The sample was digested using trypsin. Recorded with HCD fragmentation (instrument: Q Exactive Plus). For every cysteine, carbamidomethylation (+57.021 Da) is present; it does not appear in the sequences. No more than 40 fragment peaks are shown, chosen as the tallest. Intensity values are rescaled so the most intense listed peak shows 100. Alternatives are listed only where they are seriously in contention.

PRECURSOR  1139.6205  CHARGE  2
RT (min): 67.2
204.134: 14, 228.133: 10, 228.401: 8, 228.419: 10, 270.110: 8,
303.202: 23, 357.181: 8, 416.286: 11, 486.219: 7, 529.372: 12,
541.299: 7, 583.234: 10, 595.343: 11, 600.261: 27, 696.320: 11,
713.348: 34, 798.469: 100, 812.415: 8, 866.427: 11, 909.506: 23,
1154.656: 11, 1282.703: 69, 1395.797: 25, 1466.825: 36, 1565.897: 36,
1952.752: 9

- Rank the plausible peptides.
  NLDEAGIVAIGAEVQPGDILVGK
P(correct): 99%

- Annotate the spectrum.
  - 798.469: y8
- 1282.703: y13
- 1565.897: y16
- 1466.825: y15
- 713.348: b7
- 600.261: b6
- 1395.797: y14
- 303.202: y3
- 909.506: y9-NH3
- 204.134: y2
- 529.372: y5
- 416.286: y4
- 866.427: b9-NH3
- 696.320: b7-NH3
- 595.343: PGDILV internal
- 1154.656: y11
- 583.234: b6-NH3
- 228.133: b2
- 812.415: b8
- 270.110: PGD internal

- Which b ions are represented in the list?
  b2, b6, b7 and b8.

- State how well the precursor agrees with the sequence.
  The calculated m/z is 1139.6181, so the error is +2.1 ppm.